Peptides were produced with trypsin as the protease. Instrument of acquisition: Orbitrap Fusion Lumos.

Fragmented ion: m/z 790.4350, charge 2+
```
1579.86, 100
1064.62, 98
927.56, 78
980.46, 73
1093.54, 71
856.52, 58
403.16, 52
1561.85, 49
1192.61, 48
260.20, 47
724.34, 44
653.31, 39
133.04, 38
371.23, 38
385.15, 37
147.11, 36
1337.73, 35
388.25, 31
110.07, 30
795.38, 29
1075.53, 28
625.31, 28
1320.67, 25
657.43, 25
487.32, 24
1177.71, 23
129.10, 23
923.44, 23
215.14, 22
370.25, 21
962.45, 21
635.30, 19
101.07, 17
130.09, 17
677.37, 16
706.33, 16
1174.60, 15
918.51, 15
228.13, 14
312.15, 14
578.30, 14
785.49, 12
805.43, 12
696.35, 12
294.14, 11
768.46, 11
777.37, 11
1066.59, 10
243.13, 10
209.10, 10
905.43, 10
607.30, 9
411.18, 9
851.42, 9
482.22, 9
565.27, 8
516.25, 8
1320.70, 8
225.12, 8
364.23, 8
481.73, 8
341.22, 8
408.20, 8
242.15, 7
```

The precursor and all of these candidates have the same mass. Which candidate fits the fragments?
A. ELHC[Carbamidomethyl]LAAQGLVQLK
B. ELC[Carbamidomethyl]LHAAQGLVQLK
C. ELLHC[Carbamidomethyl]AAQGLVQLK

Answer: B
The number of matched b and y ions is 18 for A, 22 for B and 18 for C.

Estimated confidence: 0.99
Fragment assignments: 101.07 = immonium Q; 110.07 = immonium H; 129.10 = y1-H2O; 130.09 = y1-NH3; 133.04 = immonium C(cam); 147.11 = y1; 209.10 = internal HA; 215.14 = a2; 225.12 = b2-H2O; 228.13 = internal VQ; 242.15 = internal QL; 243.13 = b2; 260.20 = y2; 341.22 = internal LVQ; 370.25 = y3-H2O; 371.23 = y3-NH3; 385.15 = b3-H2O; 388.25 = y3; 403.16 = b3; 408.20 = internal HAAQ; 411.18 = internal C[Carbamidomethyl]LH; 481.73 = b9-H2O^2; 482.22 = b9-NH3^2; 487.32 = y4; 516.25 = b4; 625.31 = a5; 635.30 = b5-H2O; 653.31 = b5; 657.43 = y6; 696.35 = a6; 706.33 = b6-H2O; 724.34 = b6; 768.46 = y7-NH3; 777.37 = b7-H2O; 785.49 = y7; 795.38 = b7; 856.52 = y8; 905.43 = b8-H2O; 923.44 = b8; 927.56 = y9; 962.45 = b9-H2O; 980.46 = b9; 1064.62 = y10; 1075.53 = b10-H2O; 1093.54 = b10; 1174.60 = b11-H2O; 1177.71 = y11; 1192.61 = b11; 1320.67 = b12; 1320.70 = y12-NH3; 1337.73 = y12; 1579.86 = p